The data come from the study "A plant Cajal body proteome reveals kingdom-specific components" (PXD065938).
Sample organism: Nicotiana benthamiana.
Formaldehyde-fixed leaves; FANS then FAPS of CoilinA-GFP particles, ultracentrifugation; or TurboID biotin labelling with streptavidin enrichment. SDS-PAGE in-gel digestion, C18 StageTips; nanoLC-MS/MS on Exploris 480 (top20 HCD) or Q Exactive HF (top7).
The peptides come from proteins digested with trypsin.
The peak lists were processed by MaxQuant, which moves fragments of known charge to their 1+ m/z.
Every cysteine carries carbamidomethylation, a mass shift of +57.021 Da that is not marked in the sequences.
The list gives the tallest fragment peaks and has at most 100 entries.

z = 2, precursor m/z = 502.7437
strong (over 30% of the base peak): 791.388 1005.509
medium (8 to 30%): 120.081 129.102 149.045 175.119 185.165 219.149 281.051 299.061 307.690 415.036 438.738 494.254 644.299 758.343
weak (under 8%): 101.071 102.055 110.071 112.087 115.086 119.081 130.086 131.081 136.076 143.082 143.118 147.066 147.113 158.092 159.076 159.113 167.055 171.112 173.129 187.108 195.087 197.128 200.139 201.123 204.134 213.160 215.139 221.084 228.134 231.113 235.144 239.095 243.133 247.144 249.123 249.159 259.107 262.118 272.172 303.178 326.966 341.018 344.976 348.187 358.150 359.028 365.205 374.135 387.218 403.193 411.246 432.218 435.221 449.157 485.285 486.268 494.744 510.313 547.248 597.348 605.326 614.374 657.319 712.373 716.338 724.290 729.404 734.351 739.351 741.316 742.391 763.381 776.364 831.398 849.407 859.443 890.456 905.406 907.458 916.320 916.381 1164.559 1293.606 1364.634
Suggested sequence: VFNPDEQR
Est. probability: 99%
Also possible: n/a
Modifications: none
Mass error: +0.5 ppm
Assignments: 175.119: y1 +R; 303.178: y2 +Q; 432.218: y3 +E; 547.248: y4 +D; 644.299: y5 +P; 758.343: y6 +N; 905.406: y7 +F; 247.144: b2 +VF; 158.092: y1-NH3; 741.316: y6-NH3; 219.149: a2; 101.071: imm Q; 102.055: imm E; 112.087: imm R-NH3; 120.081: imm F